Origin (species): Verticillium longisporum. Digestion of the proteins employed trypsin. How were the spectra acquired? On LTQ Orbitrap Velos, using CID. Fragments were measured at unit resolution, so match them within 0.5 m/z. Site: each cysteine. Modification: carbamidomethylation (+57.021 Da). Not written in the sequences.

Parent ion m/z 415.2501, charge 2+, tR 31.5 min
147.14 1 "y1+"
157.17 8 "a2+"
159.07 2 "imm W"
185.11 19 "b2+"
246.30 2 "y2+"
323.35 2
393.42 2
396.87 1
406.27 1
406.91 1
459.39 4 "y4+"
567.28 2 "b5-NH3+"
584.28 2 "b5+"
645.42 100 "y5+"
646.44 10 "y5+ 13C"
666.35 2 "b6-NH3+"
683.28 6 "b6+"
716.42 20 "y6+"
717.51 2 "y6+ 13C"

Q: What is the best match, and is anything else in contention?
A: IAWNVVK (high, 99%)

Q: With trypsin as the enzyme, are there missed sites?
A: It has none.